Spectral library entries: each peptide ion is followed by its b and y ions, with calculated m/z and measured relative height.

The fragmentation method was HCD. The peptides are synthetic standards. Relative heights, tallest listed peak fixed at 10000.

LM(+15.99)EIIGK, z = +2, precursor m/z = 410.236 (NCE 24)
147.113,1100 "y1"
204.134,5498 "y2"
261.127,3999 "b2"
317.218,3201 "y3"
353.694,1300 "y6++"
390.169,2900 "b3"
430.302,1600 "y4"
503.253,2500 "b4"
559.345,10000 "y5"
616.337,300 "b5"
706.380,7300 "y6"

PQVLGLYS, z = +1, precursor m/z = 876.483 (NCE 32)
226.119,10000 "b2"
269.113,1000 "y2"
325.187,10000 "b3"
438.271,2700 "b4"
495.293,2800 "b5"
552.303,300 "y5"
608.377,2700 "b6"
651.371,300 "y6"
771.440,900 "b7"

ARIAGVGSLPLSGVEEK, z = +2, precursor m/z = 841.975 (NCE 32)
147.113,3000 "y1"
228.146,300 "b2"
276.155,4199 "y2"
405.198,2500 "y3"
412.267,400 "b4"
461.777,1100 "b10++"
469.288,300 "b5"
504.266,900 "y4"
561.288,2200 "y5"
568.357,900 "b6"
590.346,300 "b13++"
625.378,300 "b7"
648.320,3201 "y6"
712.410,1500 "b8"
768.923,400 "b16++"
825.494,10000 "b9"
858.457,5698 "y8"
922.547,300 "b10"
971.541,400 "y9"
1035.631,3000 "b11"
1115.594,1500 "y11"
1122.663,1801 "b12"
1179.684,3201 "b13"
1214.663,300 "y12"
1271.684,400 "y13"
1278.753,2900 "b14"
1407.795,3501 "b15"
1536.838,1600 "b16"

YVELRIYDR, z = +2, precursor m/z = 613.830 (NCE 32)
175.119,10000 "y1"
263.139,2400 "b2"
290.146,400 "y2"
361.701,200 "y5++"
392.182,1200 "b3"
418.243,7900 "y6++"
453.209,800 "y3"
482.764,500 "y7++"
505.266,100 "b4"
532.298,500 "y8++"
566.293,1600 "y4"
661.367,1400 "b5"
774.451,300 "b6"
937.514,300 "b7"
1052.541,5698 "b8"

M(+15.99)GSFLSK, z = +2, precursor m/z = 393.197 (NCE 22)
147.113,3601 "y1"
205.064,2700 "b2"
234.145,10000 "y2"
291.168,200 "y5++"
292.096,700 "b3"
347.229,3101 "y3"
439.165,200 "b4"
494.297,2900 "y4"
552.249,700 "b5"
581.329,2900 "y5"
638.351,7798 "y6"

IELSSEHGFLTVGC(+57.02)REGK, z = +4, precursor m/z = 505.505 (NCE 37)
147.113,300 "y1"
204.134,800 "y2"
243.134,3301 "b2"
325.158,200 "y5++"
333.177,100 "y3"
353.669,900 "y6++"
403.203,800 "y7++"
453.727,600 "y8++"
454.231,600 "y12+++"
489.278,400 "y4"
510.269,300 "y9++"
526.256,600 "y14+++"
555.267,600 "y15+++"
583.803,200 "y10++"
592.961,100 "y16+++"
612.314,700 "y11++"
649.309,1300 "y5"
680.843,2400 "y12++"
706.330,10000 "y6"
745.364,300 "y13++"
788.880,800 "y14++"
805.398,4199 "y7"
832.396,1899 "y15++"
853.405,300 "b8"
888.939,200 "y16++"
906.446,3501 "y8"
908.438,300 "b16++"
1000.473,200 "b9"
1019.530,1300 "y9"
1166.599,700 "y10"
1223.620,1801 "y11"
1360.679,100 "y12"

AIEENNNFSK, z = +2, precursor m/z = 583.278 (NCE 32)
147.113,1400 "y1"
185.128,4199 "b2"
234.145,1700 "y2"
314.171,700 "b3"
381.213,1300 "y3"
443.214,200 "b4"
495.256,1100 "y4"
609.299,1000 "y5"
723.342,2600 "y6"
852.385,3501 "y7"
981.427,10000 "y8"